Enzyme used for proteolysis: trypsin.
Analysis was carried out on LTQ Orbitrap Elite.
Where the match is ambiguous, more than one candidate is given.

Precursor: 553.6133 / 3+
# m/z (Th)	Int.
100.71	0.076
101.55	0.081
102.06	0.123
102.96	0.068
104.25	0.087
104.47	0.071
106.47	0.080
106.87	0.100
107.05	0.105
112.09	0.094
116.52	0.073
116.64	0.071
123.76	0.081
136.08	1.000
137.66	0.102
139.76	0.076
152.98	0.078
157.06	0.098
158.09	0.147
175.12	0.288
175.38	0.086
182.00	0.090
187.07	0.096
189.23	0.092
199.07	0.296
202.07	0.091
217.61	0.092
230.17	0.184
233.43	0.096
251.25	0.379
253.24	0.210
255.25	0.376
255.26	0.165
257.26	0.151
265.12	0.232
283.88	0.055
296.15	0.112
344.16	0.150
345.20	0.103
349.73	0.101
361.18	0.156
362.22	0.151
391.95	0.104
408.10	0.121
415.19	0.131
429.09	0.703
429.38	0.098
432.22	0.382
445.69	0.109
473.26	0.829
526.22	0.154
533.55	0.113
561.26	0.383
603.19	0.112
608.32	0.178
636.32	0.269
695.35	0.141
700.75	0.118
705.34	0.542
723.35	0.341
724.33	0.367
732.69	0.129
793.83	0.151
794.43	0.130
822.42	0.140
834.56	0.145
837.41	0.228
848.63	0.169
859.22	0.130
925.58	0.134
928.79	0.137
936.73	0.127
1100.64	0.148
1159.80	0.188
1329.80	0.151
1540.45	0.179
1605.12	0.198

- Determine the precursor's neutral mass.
  1657.818 Da. Working: subtract the proton mass 1.00728 from the m/z, then multiply by 3.

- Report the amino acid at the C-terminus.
  The residue is arginine (R).

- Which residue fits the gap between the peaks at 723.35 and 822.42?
  Delta = 99.07; match: valine (V) (residue mass 99.07).

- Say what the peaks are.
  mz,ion
175.12,y1 +R
361.18,y3 +GE
432.22,y4 +A
561.26,y5 +E
724.33,y6 +Y
837.41,y7 +I
345.20,b1 +(tmt)-D
473.26,b2 +Q
636.32,b3 +Y
723.35,b4 +S
822.42,b5 +V
158.09,y1-NH3
344.16,y3-NH3
415.19,y4-NH3
705.34,b4-H2O
608.32,a3
695.35,a4
794.43,a5
187.07,int(GE)
102.06,imm(E)
112.09,imm(R-NH3)
136.08,imm(Y)
230.17,intact tag

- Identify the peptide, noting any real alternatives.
  #1 (tmt)-DQYSVIYEAGER (confident)

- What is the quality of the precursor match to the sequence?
  Theoretical m/z = 553.6123, thus error = +1.8 ppm.

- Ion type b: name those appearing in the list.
  b1, b2, b3, b4 and b5.

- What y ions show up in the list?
  y1, y3, y4, y5, y6 and y7.